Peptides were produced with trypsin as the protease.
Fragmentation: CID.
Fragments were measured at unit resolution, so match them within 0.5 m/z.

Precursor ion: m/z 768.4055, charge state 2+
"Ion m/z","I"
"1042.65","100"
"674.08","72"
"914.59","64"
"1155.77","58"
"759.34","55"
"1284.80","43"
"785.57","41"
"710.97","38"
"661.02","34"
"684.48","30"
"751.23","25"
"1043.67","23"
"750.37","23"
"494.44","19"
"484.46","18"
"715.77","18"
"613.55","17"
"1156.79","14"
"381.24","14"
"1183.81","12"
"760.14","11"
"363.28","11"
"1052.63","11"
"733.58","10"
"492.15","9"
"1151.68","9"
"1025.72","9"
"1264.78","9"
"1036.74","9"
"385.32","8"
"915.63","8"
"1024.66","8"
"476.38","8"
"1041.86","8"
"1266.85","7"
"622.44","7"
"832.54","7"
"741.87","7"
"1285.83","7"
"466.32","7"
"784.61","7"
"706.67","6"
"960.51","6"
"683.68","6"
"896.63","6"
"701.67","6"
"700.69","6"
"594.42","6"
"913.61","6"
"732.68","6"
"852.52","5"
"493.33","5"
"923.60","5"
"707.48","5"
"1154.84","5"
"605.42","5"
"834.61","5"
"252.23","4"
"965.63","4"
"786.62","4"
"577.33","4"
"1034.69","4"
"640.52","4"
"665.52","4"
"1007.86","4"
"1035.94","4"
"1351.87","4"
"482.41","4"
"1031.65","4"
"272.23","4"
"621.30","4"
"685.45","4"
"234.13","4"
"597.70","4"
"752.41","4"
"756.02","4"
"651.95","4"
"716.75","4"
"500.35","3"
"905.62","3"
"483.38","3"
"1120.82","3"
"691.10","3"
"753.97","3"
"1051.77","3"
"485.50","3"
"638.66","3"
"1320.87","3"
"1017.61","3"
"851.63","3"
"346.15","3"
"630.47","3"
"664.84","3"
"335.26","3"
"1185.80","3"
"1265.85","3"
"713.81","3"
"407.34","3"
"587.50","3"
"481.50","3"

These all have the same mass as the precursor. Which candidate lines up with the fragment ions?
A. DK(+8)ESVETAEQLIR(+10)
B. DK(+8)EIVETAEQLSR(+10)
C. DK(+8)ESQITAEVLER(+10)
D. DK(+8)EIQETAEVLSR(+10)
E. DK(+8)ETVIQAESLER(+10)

D - DK(+8)EIQETAEVLSR(+10).

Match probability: 99%
What each peak is: 272.23 (y2), 385.32 (y3), 484.46 (y4), 613.55 (y5), 684.48 (y6), 785.57 (y7), 914.59 (y8), 1042.65 (y9), 1155.77 (y10), 1284.80 (y11), 710.97 (y12(2+)), 252.23 (b2), 381.24 (b3), 494.44 (b4), 622.44 (b5), 852.52 (b7), 923.60 (b8), 1052.63 (b9), 1151.68 (b10), 1264.78 (b11), 1351.87 (b12), 896.63 (y8-18), 1025.72 (y9-17), 1266.85 (y11-18), 363.28 (b3-18), 476.38 (b4-18), 605.42 (b5-17), 733.58 (b6-18), 834.61 (b7-18), 905.62 (b8-18), 1034.69 (b9-18), 594.42 (a5), 1024.66 (y9-18 or a9), 759.34 (p-18(2+)), 485.50 (y4 M+1), 685.45 (y6 M+1), 786.62 (y7 M+1), 915.63 (y8 M+1), 1043.67 (y9 M+1), 1156.79 (y10 M+1), 1265.85 (b11 M+1), 1285.83 (y11 M+1)